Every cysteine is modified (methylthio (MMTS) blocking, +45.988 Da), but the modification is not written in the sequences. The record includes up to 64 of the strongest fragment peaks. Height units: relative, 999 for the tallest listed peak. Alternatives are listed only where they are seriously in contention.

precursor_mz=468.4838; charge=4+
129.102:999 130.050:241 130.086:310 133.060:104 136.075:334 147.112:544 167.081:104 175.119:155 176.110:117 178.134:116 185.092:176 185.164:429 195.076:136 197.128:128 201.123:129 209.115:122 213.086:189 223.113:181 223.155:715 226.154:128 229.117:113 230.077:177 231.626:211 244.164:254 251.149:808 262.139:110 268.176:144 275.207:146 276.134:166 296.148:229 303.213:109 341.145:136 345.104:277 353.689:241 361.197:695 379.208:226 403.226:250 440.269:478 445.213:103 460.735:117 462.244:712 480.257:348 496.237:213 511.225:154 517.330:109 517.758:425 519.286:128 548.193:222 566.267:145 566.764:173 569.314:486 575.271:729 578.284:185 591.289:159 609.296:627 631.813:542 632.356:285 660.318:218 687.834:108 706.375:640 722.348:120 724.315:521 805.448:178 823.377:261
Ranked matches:
1. HIQTELDNDVHEHRK (99%)
PTMs: none
Elemental formula: C78H123N27O27
Calculated mass: 1869.9082 Da
Mass error: -1.1 ppm
Explained intensity: 64%
Cleavages seen: 13 of 14
Protein match: tRNA (guanosine(18)-2'-O)-methyltransferase (TRM3, Q07527)
Species: Saccharomyces cerevisiae
Precursor neutral mass: 1869.906 Da
Order taken from the database: H1-I2
Explained peaks:
ion	m/z
y1-H2O	129.102
y1-NH3	130.086
y1	147.112
LD-CO internal	201.123
a2	223.155
LD internal	229.117
DN internal	230.077
b4-H2O(2+)	231.626
b2	251.149
b5-H2O(2+)	296.148
y2	303.213
DND internal	345.104
y5(2+)	353.689
b3-H2O	361.197
b3	379.208
y6(2+)	403.226
y3	440.269
y7(2+)	460.735
b4-H2O	462.244
b4	480.257
y8(2+)	517.758
y9-H2O(2+)	566.267
y9-NH3(2+)	566.764
y4	569.314
y9(2+)	575.271
b5-H2O	591.289
b5	609.296
y10(2+)	631.813
y5	706.375

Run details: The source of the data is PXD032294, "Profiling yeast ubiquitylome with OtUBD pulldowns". Organism(s): Saccharomyces cerevisiae. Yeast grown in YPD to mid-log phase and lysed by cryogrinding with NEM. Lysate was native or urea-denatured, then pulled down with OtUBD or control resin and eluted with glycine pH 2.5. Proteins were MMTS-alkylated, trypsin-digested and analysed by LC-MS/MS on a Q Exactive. The sample: material: whole cell lysate, affinity pulldown eluate; medium: YPD; time: mid-exponential phase. The digest was prepared with trypsin. Data were collected on Q Exactive.